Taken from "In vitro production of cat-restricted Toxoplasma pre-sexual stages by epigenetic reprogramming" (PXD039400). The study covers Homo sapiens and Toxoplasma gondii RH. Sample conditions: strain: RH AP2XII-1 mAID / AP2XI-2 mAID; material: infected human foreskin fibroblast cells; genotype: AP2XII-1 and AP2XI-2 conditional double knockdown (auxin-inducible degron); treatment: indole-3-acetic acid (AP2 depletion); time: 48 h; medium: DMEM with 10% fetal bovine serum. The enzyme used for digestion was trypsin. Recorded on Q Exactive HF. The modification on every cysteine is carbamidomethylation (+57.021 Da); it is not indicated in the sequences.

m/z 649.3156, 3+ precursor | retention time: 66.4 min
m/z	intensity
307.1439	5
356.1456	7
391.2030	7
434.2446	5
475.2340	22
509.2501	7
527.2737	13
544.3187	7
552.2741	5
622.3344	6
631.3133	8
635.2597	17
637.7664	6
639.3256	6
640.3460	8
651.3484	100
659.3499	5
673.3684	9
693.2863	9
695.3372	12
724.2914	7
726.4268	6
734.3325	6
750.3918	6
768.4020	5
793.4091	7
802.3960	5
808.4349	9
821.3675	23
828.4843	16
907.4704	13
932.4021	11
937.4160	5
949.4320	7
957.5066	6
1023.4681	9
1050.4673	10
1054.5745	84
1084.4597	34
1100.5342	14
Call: QIGPMIQQTQSVCPACK
Confidence in the match: 0.99
Could also be: -
Formula: C80H136N24O26S3
Error: +1.5 ppm
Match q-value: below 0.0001
From protein: DnaJ domain-containing protein (BN1205_095340, A0A125YKU7)
Residues: 186-202
Organism: Toxoplasma gondii
Annotation:
- 307.1439: y2+
- 475.2340: y4+
- 509.2501: b5-H2O+
- 527.2737: b5+
- 622.3344: b6-H2O+
- 635.2597: y5+
- 640.3460: b6+
- 734.3325: y6+
- 750.3918: b7-H2O+
- 768.4020: b7+
- 821.3675: y7+
- 932.4021: y8-NH3+
- 949.4320: y8+
- 1050.4673: y9+